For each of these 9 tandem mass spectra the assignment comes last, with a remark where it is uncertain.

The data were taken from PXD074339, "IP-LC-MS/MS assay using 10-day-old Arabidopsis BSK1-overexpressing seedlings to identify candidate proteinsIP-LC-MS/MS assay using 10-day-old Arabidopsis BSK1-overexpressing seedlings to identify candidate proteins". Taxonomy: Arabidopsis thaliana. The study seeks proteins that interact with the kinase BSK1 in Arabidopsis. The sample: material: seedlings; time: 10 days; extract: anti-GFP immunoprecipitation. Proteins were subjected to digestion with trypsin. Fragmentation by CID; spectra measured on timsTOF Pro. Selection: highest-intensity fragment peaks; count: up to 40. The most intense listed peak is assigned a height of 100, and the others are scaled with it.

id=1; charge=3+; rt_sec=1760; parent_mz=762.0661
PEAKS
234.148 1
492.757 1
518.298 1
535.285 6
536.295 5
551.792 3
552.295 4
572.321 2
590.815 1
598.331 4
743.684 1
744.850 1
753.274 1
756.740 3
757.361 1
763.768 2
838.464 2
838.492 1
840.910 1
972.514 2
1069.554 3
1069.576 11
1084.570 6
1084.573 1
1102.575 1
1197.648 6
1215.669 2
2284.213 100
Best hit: GRAQTPQVYTIPPPREQMSK - possible, 60%
Annotation: y2 at 234.148, b9-17(2+) at 492.757, y9(2+) at 535.285, b10(2+) at 551.792, b10(2+) 13C at 552.295, b8 at 838.464, y8 at 972.514, y9 at 1069.554, b10-18 at 1084.570, b10 at 1102.575, b11-18 at 1197.648, b11 at 1215.669, prec at 2284.213

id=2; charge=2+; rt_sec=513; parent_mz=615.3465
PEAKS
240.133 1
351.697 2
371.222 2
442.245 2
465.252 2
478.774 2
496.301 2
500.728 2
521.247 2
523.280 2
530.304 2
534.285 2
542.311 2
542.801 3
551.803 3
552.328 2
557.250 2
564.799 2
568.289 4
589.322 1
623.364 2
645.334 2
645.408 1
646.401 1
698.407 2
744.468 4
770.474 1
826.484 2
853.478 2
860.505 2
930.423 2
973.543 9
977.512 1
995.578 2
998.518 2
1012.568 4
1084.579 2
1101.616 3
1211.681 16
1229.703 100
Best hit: KQNDVLKADAK - probable, 90%
Annotation: b2-17 at 240.133, y7 at 744.468, b7 at 826.484, y9 at 973.543, y10-17 at 1084.579

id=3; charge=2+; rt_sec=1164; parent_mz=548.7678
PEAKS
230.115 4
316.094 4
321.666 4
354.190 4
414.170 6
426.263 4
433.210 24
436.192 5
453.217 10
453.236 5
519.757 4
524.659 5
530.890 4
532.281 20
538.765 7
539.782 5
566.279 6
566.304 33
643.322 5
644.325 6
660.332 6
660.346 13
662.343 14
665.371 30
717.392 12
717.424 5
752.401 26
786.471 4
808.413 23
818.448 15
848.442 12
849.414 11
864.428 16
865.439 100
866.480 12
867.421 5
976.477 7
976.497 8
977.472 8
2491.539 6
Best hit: TENSVLYDR - confident, 99%
Annotation: b4-18 at 414.170, y3-17 at 436.192, y3 at 453.217, y4 at 566.304, b6 at 644.325, y5 at 665.371, y6 at 752.401, y7-18 at 848.442, y7-17 at 849.414, y8-18 at 977.472

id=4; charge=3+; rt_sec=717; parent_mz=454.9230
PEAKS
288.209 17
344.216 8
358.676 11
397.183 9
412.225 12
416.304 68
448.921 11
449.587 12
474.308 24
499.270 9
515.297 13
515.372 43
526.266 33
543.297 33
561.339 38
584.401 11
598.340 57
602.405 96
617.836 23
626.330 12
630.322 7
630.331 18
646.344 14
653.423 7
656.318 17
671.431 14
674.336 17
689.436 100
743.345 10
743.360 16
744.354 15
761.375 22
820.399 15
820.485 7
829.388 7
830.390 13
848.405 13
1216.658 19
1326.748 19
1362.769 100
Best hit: FEQRAESVLRK - probable, 90%
Annotation: y3 at 416.304, prec-18(3+) at 448.921, y4 at 515.372, y5-18 at 584.401, y5 at 602.405, b6-18 at 743.360, b6 at 761.375, a7 at 820.399, b7-18 at 830.390, b7 at 848.405, b10 at 1216.658, prec at 1362.769

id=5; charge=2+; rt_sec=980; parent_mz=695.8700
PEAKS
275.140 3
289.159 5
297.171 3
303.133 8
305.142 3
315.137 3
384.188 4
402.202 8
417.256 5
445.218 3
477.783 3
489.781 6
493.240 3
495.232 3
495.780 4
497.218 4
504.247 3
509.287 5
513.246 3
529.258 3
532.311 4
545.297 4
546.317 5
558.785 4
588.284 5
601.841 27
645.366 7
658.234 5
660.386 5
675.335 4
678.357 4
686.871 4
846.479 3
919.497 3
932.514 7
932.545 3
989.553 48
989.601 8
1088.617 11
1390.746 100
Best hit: TSNVGSSVIEKGGR - probable, 90%
Annotation: a3 at 275.140, y3 at 289.159, b3 at 303.133, b4-18 at 384.188, b4 at 402.202, y4 at 417.256, y12(2+) at 601.841, prec-18(2+) at 686.871, y9 at 932.514, y10 at 989.553, y11 at 1088.617, prec at 1390.746

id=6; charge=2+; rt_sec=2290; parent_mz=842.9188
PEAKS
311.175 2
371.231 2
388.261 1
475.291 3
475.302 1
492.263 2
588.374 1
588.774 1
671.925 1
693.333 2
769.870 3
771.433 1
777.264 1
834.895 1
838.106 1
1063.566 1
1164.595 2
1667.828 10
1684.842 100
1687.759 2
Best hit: KDYNTC[+57.0215]SDLLSQLK - probable, 90%
Annotation: y3-17 at 371.231, y3 at 388.261, y4 at 475.291, y5 at 588.374, b13(2+) at 769.870, y9 at 1063.566, y10 at 1164.595, prec at 1684.842

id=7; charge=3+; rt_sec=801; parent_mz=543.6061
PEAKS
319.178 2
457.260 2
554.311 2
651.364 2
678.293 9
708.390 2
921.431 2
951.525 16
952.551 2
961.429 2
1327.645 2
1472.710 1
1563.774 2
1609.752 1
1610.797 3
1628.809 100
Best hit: GSRDFDSRGPPPGAGR - probable, 90%
Annotation: y5 at 457.260, y6 at 554.311, y7 at 651.364, b6 at 678.293, y8 at 708.390, b8 at 921.431, y10 at 951.525, b9-17 at 961.429, prec at 1628.809

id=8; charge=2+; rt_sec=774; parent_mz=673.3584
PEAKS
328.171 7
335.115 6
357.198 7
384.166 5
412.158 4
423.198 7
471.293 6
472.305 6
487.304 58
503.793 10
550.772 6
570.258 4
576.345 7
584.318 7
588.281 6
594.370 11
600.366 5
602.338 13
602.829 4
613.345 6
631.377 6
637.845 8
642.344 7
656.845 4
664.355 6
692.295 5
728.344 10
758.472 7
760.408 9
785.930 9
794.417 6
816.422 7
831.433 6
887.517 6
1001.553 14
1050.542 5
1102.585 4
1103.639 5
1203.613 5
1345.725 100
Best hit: AATTGGEASIPSRK - probable, 90%
Annotation: y4 at 487.304, b7-18 at 570.258, y13(2+) at 637.845, prec-18(2+) at 664.355, y7 at 758.472, y8 at 887.517, y10 at 1001.553, y11 at 1102.585, y12 at 1203.613, prec at 1345.725

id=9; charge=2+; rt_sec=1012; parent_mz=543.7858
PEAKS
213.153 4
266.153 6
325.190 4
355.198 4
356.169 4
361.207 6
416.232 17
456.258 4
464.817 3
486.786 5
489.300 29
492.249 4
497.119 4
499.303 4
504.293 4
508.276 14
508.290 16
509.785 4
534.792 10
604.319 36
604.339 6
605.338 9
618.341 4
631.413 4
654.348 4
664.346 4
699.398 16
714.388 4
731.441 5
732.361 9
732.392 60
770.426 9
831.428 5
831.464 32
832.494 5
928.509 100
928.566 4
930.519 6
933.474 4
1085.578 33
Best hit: ASPVQDKWR - confident, 99%
Annotation: PVQ internal at 325.190, b4 at 355.198, y2 at 361.207, y6(2+) at 416.232, y3 at 489.300, y8(2+) at 508.276, prec-18(2+) at 534.792, y4 at 604.319, y5-18 at 714.388, y5 at 732.392, y6 at 831.464, y7 at 928.509